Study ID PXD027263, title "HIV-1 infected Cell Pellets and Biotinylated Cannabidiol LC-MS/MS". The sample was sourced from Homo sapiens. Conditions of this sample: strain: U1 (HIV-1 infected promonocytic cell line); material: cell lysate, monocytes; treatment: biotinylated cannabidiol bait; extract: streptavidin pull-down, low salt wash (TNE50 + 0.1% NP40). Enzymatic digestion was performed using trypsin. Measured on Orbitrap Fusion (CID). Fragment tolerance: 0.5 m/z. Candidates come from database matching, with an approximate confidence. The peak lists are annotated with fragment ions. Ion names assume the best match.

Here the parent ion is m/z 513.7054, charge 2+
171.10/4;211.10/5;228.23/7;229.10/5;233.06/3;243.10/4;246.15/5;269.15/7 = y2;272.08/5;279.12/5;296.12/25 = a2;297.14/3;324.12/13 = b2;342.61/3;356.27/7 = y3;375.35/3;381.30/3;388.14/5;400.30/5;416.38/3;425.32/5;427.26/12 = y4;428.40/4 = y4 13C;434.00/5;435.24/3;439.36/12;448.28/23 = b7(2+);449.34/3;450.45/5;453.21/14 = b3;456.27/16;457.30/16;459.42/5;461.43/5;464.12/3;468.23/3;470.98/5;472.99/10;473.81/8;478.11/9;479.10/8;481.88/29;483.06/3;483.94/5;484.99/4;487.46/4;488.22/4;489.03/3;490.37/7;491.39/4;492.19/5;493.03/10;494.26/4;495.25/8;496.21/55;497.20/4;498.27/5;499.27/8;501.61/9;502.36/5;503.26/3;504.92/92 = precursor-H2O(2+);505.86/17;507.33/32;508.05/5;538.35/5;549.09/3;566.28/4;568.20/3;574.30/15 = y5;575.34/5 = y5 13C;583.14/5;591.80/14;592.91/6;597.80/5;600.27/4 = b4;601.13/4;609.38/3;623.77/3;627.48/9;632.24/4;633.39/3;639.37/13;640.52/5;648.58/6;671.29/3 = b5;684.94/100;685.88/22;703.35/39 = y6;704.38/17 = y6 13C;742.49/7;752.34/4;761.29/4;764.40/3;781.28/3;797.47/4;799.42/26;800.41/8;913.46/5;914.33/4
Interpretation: C[Carbamidomethyl]YEM[Oxidation]ASHL [very high]
Modifications: carbamidomethylation on C1 and oxidation on M4; Elemental formula: C42H63N11O15S2; Theoretical neutral mass: 1025.3947 Da; Precursor mass error: +1.6 ppm; Protein: Profilin-1 (PFN1, P07737); Location: 128-135; Organism: Homo sapiens; Neutral mass: 1025.396 Da; Specificity: one end was not made by the enzyme; Order taken from the database: C1-Y2